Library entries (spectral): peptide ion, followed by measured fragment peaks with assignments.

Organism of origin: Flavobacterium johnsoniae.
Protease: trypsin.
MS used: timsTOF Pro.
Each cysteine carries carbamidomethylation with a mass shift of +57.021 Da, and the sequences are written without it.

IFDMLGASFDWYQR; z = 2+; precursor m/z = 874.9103
242.184 107
302.155 63 internal MLG
360.143 95
376.186 124 b3
378.189 66
410.257 57
451.246 52
460.228 64
466.242 166 y3
473.247 63
479.232 163
524.966 62
533.252 60
546.286 54
565.249 51 y9^2
578.235 61
592.319 103 a5
601.317 82
605.293 50
620.302 215 b5
635.293 97 y4-17
647.328 62
652.326 182 y4
653.559 51
678.803 84 y11-17^2
687.345 58
694.821 57
704.378 54
710.308 59
728.310 54
745.827 77
748.376 139 b7
759.411 55
768.321 116
770.456 61
800.355 91
834.104 79
842.880 54
852.385 52
865.914 86 precursor-18^2
866.395 282 precursor-17^2
876.712 72
914.412 77 y6
915.424 293
953.493 71
1001.455 444 y7
1013.508 60
1017.440 55
1072.488 351 y8
1077.461 175
1078.607 85
1093.558 104
1129.508 999 y9
1131.517 315
1133.507 54
1158.535 71
1189.579 89
1200.961 54
1239.663 56
1242.590 151 y10
1244.596 76
1447.653 74
1635.740 154 y13
1891.825 89
Probability: 99%

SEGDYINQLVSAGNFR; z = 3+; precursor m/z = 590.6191
243.102 36
251.102 24
305.158 21 y2-17
326.163 21 y6^2
336.084 21
356.196 39 internal INQ
375.698 38 y7^2
389.130 25 b4
407.465 22
423.235 33 y8-18^2
435.154 38
450.210 19
454.196 77
468.273 21
493.253 284 y4
510.615 23
530.273 40
534.298 35
552.199 117 b5
553.195 41
560.230 19
564.291 190 y5
600.829 21 y11-18^2
612.271 28
628.814 24
631.224 30
632.337 31
634.287 21 y6-17
637.335 23
638.306 44
647.270 32 b6-18
650.194 28
651.321 999 y6
654.341 44
665.275 88 b6
691.298 88
712.335 19
732.379 21 y7-18
743.297 60
749.386 21
750.391 575 y7
763.315 24
770.341 22
773.337 19
781.331 34
787.361 30
794.319 22
796.351 90
806.391 20
820.382 30
821.069 21
830.408 29
845.452 24 y8-18
863.483 164 y8
865.482 32
890.350 74 b8-17
907.381 213 b8
910.399 22
986.450 20
991.499 29
1002.434 42
1020.483 71 b9
1105.551 44
1771.910 30
Probability: 99%

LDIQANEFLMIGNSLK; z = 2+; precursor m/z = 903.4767
289.168 54
342.201 56 b3
346.206 87
360.227 79
404.196 48
433.223 95
435.182 43
443.190 55 internal QANE
461.274 174 y4
466.260 89
470.293 80
482.260 73
518.292 295 y5
520.073 51
523.291 55 b5-18
541.298 59 b5
543.248 62
560.219 53
568.249 36
587.301 73
605.246 68
614.314 78
623.251 74
627.314 79
631.310 103
631.372 111 y6
639.236 100
668.328 114
671.303 72
687.332 72
687.424 66
703.362 73
729.366 84
732.876 82 y13^2
762.311 66
762.430 314 y7
766.650 46
767.351 48 b7-17
784.384 265 b7
791.412 53
807.727 45
812.464 80
819.375 118
876.496 69
879.048 67
879.438 85
895.940 149
914.544 86
915.416 63
998.514 83
1023.565 166
1025.571 64
1044.561 175
1100.533 71
1144.538 74
1174.586 51
1190.677 67
1200.689 169
1229.676 90
1265.649 124 y11
1317.316 124
1331.694 97
1336.703 218 y12
1805.006 999
Probability: 99%